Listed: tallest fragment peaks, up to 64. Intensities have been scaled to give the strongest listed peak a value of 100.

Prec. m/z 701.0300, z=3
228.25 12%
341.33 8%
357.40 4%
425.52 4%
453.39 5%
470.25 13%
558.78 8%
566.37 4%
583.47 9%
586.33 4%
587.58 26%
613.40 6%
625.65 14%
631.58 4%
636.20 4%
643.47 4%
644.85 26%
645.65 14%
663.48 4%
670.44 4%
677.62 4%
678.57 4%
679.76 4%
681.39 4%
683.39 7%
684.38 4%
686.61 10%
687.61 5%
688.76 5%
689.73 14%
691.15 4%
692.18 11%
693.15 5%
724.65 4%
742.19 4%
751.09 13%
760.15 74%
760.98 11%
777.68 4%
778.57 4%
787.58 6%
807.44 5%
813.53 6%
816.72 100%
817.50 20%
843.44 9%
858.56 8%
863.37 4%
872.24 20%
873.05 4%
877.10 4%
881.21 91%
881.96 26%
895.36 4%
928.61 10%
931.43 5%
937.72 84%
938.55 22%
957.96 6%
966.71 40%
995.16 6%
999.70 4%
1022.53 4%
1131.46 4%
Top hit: LNIELETN(+0.98)GSVNAEEAIKR [50%] or LNIELETNGSVN(+0.98)AEEAIKR [5%]
Precursor neutral mass: 2100.068 Da
Fragment matches (first sequence): 228.25 -> b2, 341.33 -> b3, 453.39 -> b4-NH3, 470.25 -> b4, 566.37 -> b5-NH3, 583.47 -> b5, 587.58 -> y11²⁺, 625.65 -> y17³⁺, 643.47 -> b12²⁺, 644.85 -> y12²⁺, 686.61 -> y13-H2O²⁺, 751.09 -> y14-H2O²⁺, 760.15 -> y14²⁺, 813.53 -> b7, 816.72 -> y15²⁺, 843.44 -> b16²⁺, 872.24 -> y16-H2O²⁺, 881.21 -> y16²⁺, 928.61 -> b8, 937.72 -> y17²⁺

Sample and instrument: Organisms in this study: Bathymodiolus thermophilus and Bathymodiolus azoricus. Sample conditions: material: gill tissue. Enzymatic digestion was performed using trypsin. Low-resolution MS/MS; allow 0.5 m/z on fragment masses.